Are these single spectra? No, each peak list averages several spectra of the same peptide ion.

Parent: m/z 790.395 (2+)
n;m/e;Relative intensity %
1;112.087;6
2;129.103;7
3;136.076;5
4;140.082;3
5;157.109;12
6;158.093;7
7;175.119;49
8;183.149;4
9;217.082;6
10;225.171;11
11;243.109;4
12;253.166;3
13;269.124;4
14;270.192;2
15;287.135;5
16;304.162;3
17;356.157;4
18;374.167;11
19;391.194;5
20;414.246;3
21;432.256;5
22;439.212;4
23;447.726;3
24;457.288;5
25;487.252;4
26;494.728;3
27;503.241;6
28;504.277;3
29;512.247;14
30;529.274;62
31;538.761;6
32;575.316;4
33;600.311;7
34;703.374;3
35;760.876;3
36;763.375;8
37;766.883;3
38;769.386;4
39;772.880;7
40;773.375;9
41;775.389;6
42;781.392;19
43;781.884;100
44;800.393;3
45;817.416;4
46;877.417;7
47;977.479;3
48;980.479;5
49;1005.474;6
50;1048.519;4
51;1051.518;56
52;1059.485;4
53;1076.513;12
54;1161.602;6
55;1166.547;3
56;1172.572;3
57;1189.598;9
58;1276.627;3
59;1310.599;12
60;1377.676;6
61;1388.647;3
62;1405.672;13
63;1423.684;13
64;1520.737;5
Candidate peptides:
1. RIGSDAYNQALSER (prob. 99%)
Explained intensity: 87%
Stretches of unproven order: G3-S4
Annotation: 175.119 (y1) | 304.162 (y2) | 391.194 (y3) | 504.277 (y4) | 575.316 (y5) | 703.374 (y6) | 817.416 (y7) | 980.479 (y8) | 1051.518 (y9) | 1166.547 (y10) | 1310.599 (y12) | 1423.684 (y13) | 270.192 (b2) | 414.246 (b4) | 529.274 (b5) | 600.311 (b6) | 763.375 (b7) | 877.417 (b8) | 439.212 (b8²⁺) | 1005.474 (b9) | 503.241 (b9²⁺) | 1076.513 (b10) | 538.761 (b10²⁺) | 1189.598 (b11) | 1276.627 (b12) | 1405.672 (b13) | 157.109 (y1-H2O) | 158.093 (y1-NH3) | 287.135 (y2-NH3) | 374.167 (y3-NH3) | 487.252 (y4-NH3) | 800.393 (y7-NH3) | 253.166 (b2-NH3) | 512.247 (b5-NH3) | 494.728 (b9-NH3²⁺) | 1059.485 (b10-NH3) | 1172.572 (b11-NH3) | 1388.647 (b13-NH3) | 977.479 (a9) | 1048.519 (a10) | 1161.602 (a11) | 1377.676 (a13) | 781.392 (prec-H2O²⁺) | 781.884 (prec-NH3²⁺) | 217.082 (int SE) | 243.109 (int NQ) | 112.087 (imm R-NH3) | 136.076 (imm Y)

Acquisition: Species: Escherichia coli. Frag. method: HCD.